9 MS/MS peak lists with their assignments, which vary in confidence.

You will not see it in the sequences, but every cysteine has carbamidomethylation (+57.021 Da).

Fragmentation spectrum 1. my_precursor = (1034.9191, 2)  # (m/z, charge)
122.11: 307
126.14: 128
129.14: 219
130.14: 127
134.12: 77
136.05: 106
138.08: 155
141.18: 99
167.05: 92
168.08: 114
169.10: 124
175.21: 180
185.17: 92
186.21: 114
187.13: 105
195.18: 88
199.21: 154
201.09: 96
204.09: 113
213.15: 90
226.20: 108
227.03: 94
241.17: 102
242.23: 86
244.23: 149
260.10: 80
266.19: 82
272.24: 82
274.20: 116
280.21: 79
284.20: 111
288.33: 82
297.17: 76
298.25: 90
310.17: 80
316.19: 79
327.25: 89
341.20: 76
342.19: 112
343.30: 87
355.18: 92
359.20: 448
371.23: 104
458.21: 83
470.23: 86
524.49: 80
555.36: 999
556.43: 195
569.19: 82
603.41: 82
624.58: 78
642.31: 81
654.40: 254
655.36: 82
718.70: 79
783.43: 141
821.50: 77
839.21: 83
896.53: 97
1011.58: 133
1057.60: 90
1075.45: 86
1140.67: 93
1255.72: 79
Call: not identified

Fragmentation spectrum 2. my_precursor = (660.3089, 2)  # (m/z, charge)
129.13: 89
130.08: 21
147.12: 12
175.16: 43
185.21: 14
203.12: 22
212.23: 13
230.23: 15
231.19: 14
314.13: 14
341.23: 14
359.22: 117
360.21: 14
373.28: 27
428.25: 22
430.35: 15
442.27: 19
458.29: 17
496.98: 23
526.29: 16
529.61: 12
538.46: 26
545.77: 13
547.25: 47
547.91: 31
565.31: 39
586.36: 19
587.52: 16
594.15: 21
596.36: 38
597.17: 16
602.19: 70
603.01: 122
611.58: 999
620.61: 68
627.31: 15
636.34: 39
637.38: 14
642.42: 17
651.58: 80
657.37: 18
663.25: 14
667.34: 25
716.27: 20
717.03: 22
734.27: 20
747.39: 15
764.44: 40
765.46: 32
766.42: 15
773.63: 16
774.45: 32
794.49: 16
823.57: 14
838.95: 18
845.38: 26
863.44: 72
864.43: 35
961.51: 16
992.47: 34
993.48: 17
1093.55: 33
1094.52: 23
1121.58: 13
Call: KTEVQAHS(+79.97)PSR
Probability correct: 70%
Not ruled out: KTEVQAHSPS(+79.97)R [25%]
Labelled peaks for the first candidate:
- y1, 175.16
- b3 or y3, 359.22
- y4-H3PO4, 428.25
- y9-H3PO4^2+, 496.98
- y10-H3PO4^2+, 547.25
- y5-H3PO4, 565.31
- y10^2+, 596.36
- prec-H3PO4^2+, 611.58
- y6-H3PO4, 636.34
- y6-H3PO4 iso1, 637.38
- prec-H2O^2+, 651.58
- y6, 734.27
- y7-H3PO4, 764.44
- y7-NH3, 845.38
- y9-H3PO4, 992.47
- y9-H3PO4 iso1, 993.48
- y10-H3PO4, 1093.55
- y10-H3PO4 iso1, 1094.52

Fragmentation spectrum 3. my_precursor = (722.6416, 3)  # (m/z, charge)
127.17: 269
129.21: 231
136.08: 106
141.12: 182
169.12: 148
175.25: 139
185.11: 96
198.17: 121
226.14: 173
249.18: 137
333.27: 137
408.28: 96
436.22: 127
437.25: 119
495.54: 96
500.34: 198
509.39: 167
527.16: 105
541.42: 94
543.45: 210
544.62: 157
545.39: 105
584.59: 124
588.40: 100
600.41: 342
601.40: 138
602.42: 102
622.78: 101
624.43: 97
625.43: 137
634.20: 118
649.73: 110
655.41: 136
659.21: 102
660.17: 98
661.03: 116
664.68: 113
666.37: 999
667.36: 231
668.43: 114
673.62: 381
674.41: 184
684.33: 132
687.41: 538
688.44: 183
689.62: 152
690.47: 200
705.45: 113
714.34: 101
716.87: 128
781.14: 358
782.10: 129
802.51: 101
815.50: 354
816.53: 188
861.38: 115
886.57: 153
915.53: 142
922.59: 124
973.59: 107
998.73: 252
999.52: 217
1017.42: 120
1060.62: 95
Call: RYSGDSDSS(+79.97)ASSAQSGPLGTR
Probability correct: 35%
Not ruled out: RYS(+79.97)GDSDSSASSAQSGPLGTR [20%]; RYSGDSDS(+79.97)SASSAQSGPLGTR [20%]; RY(+79.97)SGDSDSSASSAQSGPLGTR [10%]
Labelled peaks for the first candidate:
- a1, 129.21
- immonium Y, 136.08
- y1, 175.25
- y3, 333.27
- y8^2+, 408.28
- y5, 543.45
- b11-H2O^2+, 588.40
- y6, 600.41
- y6 iso1, 601.40
- b6, 666.37
- b6 iso1, 667.36
- y7, 687.41
- y7 iso1, 688.44
- prec-H2O^3+, 716.87
- y8, 815.50
- y8 iso1, 816.53
- y9, 886.57
- y10, 973.59
- b9-H2O, 1017.42
- y11, 1060.62

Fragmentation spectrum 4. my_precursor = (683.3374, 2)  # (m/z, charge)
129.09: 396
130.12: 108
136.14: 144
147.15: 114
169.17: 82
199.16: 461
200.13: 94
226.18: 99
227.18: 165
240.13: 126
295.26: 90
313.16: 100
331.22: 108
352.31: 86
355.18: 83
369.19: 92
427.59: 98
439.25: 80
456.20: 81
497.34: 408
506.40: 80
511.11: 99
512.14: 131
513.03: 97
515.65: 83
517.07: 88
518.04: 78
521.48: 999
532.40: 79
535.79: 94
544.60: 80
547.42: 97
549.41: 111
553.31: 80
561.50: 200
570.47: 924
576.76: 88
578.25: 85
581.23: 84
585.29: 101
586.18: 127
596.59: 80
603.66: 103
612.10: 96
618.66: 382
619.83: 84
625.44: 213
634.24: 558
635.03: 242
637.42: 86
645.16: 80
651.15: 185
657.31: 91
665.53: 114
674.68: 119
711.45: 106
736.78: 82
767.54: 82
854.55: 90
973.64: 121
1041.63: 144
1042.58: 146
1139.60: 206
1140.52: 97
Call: IIPGSKEET(+79.97)PSK
Probability correct: 80%
Not ruled out: IIPGSKEETPS(+79.97)K [15%]
Labelled peaks for the first candidate:
- y1-H2O, 129.09
- y1, 147.15
- a2, 199.16
- b2, 227.18
- y3-H2O, 313.16
- y3, 331.22
- y4, 512.14
- y10-H3PO4^2+, 521.48
- b11-H3PO4^2+ or y10-H2O^2+, 561.50
- y10^2+, 570.47
- prec-H3PO4^2+, 634.24
- b8, 854.55
- y10-H3PO4, 1041.63
- y9, 1042.58
- y10, 1139.60
- y10 iso1, 1140.52

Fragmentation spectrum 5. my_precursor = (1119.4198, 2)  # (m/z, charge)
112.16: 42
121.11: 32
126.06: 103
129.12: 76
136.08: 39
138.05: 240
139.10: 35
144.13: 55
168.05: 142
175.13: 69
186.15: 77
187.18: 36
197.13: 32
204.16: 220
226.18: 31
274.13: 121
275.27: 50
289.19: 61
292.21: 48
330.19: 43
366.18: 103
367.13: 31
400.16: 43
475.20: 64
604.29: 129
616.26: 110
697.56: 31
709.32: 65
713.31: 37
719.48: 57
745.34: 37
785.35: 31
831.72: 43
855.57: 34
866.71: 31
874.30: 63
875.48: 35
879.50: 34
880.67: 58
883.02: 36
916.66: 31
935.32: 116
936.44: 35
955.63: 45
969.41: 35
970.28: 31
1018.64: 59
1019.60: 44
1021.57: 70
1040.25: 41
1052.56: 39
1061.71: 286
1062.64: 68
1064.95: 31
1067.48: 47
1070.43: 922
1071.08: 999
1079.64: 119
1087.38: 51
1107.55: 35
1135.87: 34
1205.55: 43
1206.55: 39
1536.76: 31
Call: RIACDEEFS(+79.97)DSEDEGEGGR
Probability correct: 90%
Not ruled out: RIACDEEFSDS(+79.97)EDEGEGGR [10%]
Monoisotopic mass: 2236.8216 Da; Intensity explained: 33%; Backbone bonds with an ion: 9 of 18; Order taken from the database: R1-D5, S9-D10, S11-D13, G15-E16
Labelled peaks for the first candidate:
- a1, 129.12
- y1, 175.13
- y3, 289.19
- y4-H2O, 400.16
- y5, 475.20
- y6, 604.29
- b5, 616.26
- b6, 745.34
- b7, 874.30
- b7 iso1, 875.48
- y9, 935.32
- y9 iso1, 936.44
- b8, 1021.57
- prec-H3PO4^2+, 1070.43
- b10-H3PO4, 1205.55
- b10-H3PO4 iso1, 1206.55

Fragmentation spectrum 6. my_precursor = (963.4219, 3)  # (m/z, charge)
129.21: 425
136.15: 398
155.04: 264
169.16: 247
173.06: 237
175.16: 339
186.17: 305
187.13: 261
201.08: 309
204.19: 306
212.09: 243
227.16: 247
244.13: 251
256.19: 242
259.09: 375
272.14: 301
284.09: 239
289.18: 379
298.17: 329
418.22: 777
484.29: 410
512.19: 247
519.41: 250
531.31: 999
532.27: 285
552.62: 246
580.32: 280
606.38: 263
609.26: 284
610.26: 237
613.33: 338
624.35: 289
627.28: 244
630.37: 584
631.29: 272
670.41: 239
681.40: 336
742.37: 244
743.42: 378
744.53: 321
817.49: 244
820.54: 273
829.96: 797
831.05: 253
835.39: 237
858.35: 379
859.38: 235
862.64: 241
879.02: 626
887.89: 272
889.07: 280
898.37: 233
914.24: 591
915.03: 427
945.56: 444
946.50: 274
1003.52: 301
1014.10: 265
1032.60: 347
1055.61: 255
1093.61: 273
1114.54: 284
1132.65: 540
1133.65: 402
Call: LTGPPSAGPGPAEPDS(+79.97)DDDSSDLVIENR
Probability correct: 70%
Not ruled out: LTGPPSAGPGPAEPDSDDDS(+79.97)SDLVIENR [25%]
Labelled peaks for the first candidate:
- y1, 175.16
- a3, 244.13
- b3, 272.14
- y2, 289.18
- y3, 418.22
- y4, 531.31
- y4 iso1, 532.27
- b7-H2O or b14-H2O^2+, 606.38
- b7, 624.35
- y5, 630.37
- y5 iso1, 631.29
- b8, 681.40
- y6, 743.42
- b10-H2O, 817.49
- b10, 835.39
- y7, 858.35
- y7 iso1, 859.38
- y15^2+, 879.02
- y8, 945.56
- y8 iso1, 946.50
- b12, 1003.52
- y9, 1032.60
- y20-H3PO4^2+, 1055.61
- b13-H2O, 1114.54
- b13, 1132.65
- b13 iso1, 1133.65

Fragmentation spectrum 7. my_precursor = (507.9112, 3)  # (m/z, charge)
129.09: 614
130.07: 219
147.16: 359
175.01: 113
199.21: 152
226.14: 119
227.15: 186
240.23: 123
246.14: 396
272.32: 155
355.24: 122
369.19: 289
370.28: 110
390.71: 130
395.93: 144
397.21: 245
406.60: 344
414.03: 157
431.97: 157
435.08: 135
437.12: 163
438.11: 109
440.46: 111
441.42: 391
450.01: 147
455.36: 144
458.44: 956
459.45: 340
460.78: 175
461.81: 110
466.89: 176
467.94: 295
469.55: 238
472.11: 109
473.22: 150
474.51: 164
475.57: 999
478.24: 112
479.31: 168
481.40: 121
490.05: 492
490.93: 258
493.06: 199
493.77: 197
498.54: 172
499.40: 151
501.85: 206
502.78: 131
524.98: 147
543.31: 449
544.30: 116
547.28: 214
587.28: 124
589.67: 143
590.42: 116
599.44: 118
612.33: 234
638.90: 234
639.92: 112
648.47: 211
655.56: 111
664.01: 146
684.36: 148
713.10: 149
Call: GAAPGSRLPAGTSGS(+79.97)R
Probability correct: 30%
Not ruled out: GAAPGSRLPAGTS(+79.97)GSR [20%]; GAAPGSRLPAGT(+79.97)SGSR [10%]
Labelled peaks for the first candidate:
- b2, 129.09
- y1, 175.01
- y8^2+, 406.60
- b6 or y13^3+, 441.42
- prec-H3PO4^3+, 475.57
- y5, 587.28

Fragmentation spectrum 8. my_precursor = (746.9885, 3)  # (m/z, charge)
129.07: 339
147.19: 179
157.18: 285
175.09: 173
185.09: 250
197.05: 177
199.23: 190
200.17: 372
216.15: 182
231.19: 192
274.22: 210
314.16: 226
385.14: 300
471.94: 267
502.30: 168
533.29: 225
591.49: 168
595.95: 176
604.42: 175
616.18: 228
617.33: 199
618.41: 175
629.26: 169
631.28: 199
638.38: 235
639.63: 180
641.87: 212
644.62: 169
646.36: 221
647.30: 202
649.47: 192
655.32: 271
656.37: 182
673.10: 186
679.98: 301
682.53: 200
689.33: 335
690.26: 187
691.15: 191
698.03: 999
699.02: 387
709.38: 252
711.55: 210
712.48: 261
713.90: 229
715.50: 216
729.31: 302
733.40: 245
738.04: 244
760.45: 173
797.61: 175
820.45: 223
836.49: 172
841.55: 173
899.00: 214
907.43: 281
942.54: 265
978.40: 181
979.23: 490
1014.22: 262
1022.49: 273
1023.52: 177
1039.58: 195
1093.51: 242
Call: AQNAPS(+79.97)PGQSQADSSSLEQEK
Probability correct: 85%
Not ruled out: AQNAPSPGQS(+79.97)QADSSSLEQEK [10%]
Monoisotopic mass: 2237.9438 Da; Intensity explained: 26%; Backbone bonds with an ion: 11 of 20; Order taken from the database: A1-Q2, P5-Q11, E18-E20
Labelled peaks for the first candidate:
- y1-H2O, 129.07
- y1, 147.19
- b2, 200.17
- b3, 314.16
- b4, 385.14
- y4, 533.29
- b6-H2O, 631.28
- y5, 646.36
- b7-NH3, 729.31
- y6, 733.40
- b16^2+, 797.61
- y7, 820.45
- y8, 907.43
- y9, 1022.49
- y9 iso1, 1023.52
- y10, 1093.51

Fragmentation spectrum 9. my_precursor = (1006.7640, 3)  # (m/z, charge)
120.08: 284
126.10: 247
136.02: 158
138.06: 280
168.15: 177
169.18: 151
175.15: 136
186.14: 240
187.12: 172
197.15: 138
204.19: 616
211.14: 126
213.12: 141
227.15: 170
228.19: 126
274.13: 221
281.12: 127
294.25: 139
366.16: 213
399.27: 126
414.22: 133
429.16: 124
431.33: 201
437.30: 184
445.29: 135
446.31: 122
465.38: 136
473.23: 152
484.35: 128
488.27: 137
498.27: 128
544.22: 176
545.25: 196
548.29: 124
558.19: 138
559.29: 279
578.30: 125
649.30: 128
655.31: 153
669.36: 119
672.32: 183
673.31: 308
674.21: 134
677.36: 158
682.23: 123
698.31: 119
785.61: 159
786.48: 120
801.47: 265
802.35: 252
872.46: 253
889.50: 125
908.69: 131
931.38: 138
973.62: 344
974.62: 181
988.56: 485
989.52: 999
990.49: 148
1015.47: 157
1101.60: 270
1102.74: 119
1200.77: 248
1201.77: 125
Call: DT(+79.97)DDDEEEPDPYGFIVQTAEIAEIAR
Probability correct: 99%
Monoisotopic mass: 3017.2703 Da; Intensity explained: 30%; Backbone bonds with an ion: 10 of 25; Order taken from the database: D1-D10, P11-I15, E23-A25
Labelled peaks:
- immonium F, 120.08
- immonium Y, 136.02
- y1, 175.15
- b4-H3PO4, 429.16
- y4, 488.27
- b5-H3PO4, 544.22
- y5, 559.29
- y6, 672.32
- b6-H3PO4, 673.31
- b6-H3PO4 iso1, 674.21
- y7, 801.47
- y8, 872.46
- y16^2+, 889.50
- b8-H3PO4, 931.38
- y9, 973.62
- y10, 1101.60
- y10 iso1, 1102.74
- y11, 1200.77
- y11 iso1, 1201.77

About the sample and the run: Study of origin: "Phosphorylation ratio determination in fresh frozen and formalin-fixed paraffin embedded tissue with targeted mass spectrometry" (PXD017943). Sample species: Homo sapiens. The mass spectrometer was Orbitrap Fusion Lumos. Fragment tolerance: 0.5 m/z.